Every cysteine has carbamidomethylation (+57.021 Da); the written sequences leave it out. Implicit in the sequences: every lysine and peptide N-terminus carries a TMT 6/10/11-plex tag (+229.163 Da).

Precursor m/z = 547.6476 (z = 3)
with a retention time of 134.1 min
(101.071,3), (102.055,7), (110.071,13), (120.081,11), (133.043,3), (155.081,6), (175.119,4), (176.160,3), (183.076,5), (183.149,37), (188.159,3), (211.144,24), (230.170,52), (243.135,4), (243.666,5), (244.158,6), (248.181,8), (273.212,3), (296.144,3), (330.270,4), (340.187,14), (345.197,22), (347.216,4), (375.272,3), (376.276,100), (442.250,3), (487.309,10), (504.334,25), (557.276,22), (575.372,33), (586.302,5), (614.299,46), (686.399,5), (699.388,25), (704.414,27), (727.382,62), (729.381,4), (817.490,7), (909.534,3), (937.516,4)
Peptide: DPN(+0.98)GLPLEAQK [99%]
Molecular formula: C67[13C]8H123N15[15N]2O23 | Calculated monoisotopic mass: 1639.9187 Da | Precursor mass error: +1.4 ppm | Share of listed intensity explained: 87% | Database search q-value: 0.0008 | Measured neutral mass: 1639.921 Da | Order taken from the database: none
Annotation: 101.071 -> imm(Q), 102.055 -> imm(E), 183.149 -> int LP-CO, 211.144 -> int LP, 230.170 -> tag ion, 243.135 -> int LE, 244.158 -> y2-NH3++, 340.187 -> int PLE, 345.197 -> b1, 376.276 -> y1, 442.250 -> b2, 487.309 -> y2-NH3, 504.334 -> y2, 557.276 -> b3, 575.372 -> y3, 586.302 -> a4, 614.299 -> b4, 686.399 -> y4-H2O, 699.388 -> a5, 704.414 -> y4, 727.382 -> b5, 817.490 -> y5, 937.516 -> b7

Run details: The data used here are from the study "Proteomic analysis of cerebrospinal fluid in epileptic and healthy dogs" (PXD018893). The sample is from Canis lupus familiaris. Cerebrospinal fluid proteomes of healthy dogs, dogs with idiopathic epilepsy with or without antiepileptic medication, and dogs with seizures due to structural brain abnormalities were compared. Individual samples were TMT-labelled and multiplexed with a pooled internal standard. Sample conditions: material: cerebrospinal fluid. Enzyme: trypsin. Mass spectrometer used: Q Exactive Plus.